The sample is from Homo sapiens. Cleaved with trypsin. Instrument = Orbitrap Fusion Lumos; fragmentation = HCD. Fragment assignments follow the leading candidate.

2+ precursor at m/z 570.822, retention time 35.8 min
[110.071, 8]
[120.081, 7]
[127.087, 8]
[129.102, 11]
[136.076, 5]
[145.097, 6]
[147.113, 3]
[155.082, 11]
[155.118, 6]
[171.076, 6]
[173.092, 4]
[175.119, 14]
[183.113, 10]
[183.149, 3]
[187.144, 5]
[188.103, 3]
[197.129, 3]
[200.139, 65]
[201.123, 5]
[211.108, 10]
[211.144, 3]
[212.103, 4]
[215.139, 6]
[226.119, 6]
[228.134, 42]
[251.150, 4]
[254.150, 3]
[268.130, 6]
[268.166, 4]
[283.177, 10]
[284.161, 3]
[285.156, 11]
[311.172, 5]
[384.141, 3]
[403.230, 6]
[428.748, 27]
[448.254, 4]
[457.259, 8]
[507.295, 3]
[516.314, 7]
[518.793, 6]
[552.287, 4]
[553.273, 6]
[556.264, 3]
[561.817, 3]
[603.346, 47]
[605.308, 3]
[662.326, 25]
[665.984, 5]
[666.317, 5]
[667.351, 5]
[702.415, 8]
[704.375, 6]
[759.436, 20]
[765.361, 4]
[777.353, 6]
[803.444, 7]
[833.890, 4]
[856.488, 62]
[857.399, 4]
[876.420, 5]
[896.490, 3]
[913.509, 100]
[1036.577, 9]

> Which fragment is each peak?
913.509  y9
200.139  a2
856.488  y8
603.346  y5
228.134  b2
428.748  y8++
759.436  y7
175.119  y1
155.082  internal GP
285.156  b3
183.113  internal SI-H2O
211.108  b2-NH3
702.415  y6
127.087  internal GP-CO
457.259  y9++
516.314  y4
403.230  y3
268.130  b3-NH3
201.123  internal SI
311.172  internal GPGV
212.103  internal GPG
448.254  y9-H2O++
268.166  internal LGP
561.817  prec-H2O++
254.150  internal PGV
896.490  y9-NH3

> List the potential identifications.
NLGPGVSIVER, almost certain

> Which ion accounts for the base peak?
m/z 913.509 is y9: the last 9 residues (GPGVSIVER), charge 1+.

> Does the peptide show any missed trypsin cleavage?
Zero.

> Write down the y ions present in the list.
y1, y3, y4, y5, y6, y7, y8 and y9.

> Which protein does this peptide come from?
Laminin subunit beta-1 (LAMB1, P07942), residues 563 to 573.